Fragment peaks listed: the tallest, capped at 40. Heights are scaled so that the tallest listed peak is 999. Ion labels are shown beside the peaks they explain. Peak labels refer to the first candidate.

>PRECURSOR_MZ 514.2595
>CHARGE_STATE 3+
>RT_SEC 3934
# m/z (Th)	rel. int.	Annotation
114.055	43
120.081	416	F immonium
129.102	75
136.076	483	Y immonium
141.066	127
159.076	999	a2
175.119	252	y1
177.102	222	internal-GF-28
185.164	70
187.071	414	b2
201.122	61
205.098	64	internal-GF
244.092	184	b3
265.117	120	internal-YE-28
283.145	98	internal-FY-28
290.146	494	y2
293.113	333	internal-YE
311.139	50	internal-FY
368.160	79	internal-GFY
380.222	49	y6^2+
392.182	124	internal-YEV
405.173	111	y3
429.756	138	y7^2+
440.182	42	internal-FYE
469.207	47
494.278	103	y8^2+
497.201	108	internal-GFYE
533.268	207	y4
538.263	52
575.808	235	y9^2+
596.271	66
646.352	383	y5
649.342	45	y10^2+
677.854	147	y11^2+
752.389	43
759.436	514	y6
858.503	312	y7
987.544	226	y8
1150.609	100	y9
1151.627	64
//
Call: DAGFYEVILKDDR (high)
Share of listed intensity explained: 92%; Backbone bonds with an ion: 11 of 12; Protein match: Myomesin-1 (Myom1, Q62234); Observed mass: 1539.757 Da

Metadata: The analysed material came from Mus musculus. The proteins underwent trypsin digestion. Spectra were acquired by HCD fragmentation; the instrument was Q Exactive HF.